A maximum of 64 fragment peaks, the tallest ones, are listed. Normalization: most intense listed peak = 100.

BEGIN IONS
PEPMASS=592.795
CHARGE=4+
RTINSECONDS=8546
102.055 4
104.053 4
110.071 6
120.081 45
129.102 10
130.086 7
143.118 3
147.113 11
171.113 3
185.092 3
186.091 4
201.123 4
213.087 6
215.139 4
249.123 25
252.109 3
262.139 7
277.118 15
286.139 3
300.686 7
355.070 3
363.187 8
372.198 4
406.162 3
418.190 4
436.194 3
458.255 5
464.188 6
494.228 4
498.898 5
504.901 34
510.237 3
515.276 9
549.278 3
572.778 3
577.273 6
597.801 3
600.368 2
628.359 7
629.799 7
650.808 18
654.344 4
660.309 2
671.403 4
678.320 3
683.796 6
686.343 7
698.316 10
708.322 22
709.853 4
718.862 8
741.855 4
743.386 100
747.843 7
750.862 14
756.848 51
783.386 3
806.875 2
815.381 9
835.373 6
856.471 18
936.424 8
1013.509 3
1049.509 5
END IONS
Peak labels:
104.053	imm. M
110.071	imm. H
120.081	imm. F
129.102	y1-H2O
130.086	y1-NH3
143.118	int. GL-CO
147.113	y1
171.113	int. GL
185.092	int. PD-CO
213.087	int. PD
215.139	int. LT
252.109	int. GGH
262.139	y2
286.139	int. GLD
363.187	y3
372.198	b7^2
418.190	y7^2
458.255	b4
464.188	int. PDGGH
494.228	y4
504.901	y14^3
515.276	b5
577.273	int. PDGGHL
600.368	a6
628.359	b6
650.808	y12^2
698.316	y6
708.322	y13^2
743.386	b7
747.843	y14-H2O^2
756.848	y14^2
835.373	y7
856.471	b8
936.424	y8
1049.509	y9
Sequences that fit:
1. GRIMGLDLPDGGHLTHGFMTDK: 99%
Modified residues: none | Elemental formula: C102H162N30O31S2 | Calculated monoisotopic mass: 2367.1464 Da | Intensity explained: 73% | From protein: Serine hydroxymethyltransferase, cytosolic (SHMT1, P34896) | Observed mass: 2367.151 Da

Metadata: The biological source of the sample is Homo sapiens. Sample conditions: method: Q Exactive, LC-MS/MS. Ion dissociation was performed by HCD.